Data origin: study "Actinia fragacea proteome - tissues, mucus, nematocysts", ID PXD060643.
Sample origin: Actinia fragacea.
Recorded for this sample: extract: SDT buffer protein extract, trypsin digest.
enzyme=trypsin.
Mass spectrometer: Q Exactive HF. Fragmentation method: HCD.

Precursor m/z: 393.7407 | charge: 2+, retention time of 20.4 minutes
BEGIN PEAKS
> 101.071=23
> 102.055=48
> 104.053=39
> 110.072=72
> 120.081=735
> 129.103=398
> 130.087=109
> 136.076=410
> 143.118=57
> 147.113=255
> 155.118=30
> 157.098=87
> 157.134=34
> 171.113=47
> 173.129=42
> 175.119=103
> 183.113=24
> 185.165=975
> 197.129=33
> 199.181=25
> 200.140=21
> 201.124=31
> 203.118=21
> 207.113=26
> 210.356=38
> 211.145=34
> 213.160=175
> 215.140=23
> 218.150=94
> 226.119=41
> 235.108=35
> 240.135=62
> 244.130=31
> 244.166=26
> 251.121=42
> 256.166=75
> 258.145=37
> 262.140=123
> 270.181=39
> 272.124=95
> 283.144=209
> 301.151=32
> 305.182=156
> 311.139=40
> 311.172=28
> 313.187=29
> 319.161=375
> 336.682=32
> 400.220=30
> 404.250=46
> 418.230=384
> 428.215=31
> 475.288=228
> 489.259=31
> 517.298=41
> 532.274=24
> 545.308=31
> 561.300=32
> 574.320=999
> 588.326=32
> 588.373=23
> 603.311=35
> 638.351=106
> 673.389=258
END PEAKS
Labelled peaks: {"y1-18": 129.103, "y1-17": 130.087, "y1": 147.113, "VG internal": 157.098, "a2": 185.165, "b2": 213.160, "y2-18": 244.130, "VGV internal": 256.166, "y2": 262.140, "b3": 270.181, "VGD internal": 272.124, "y3-18": 301.151, "GVVG internal": 313.187, "y3": 319.161, "y4-18": 400.220, "y4": 418.230, "y5": 517.298, "y6": 574.320, "y7": 673.389}
Likeliest peptide: LVGVVGDK (99%)
Theoretical neutral mass: 785.4647 Da | Explained intensity: 57% | Bonds covered: 7 of 7 | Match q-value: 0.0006 | Protein: Proteasome subunit alpha type (LOC116300557, A0A6P8ICJ1) | Observed mass: 785.467 Da | Order taken from the database: none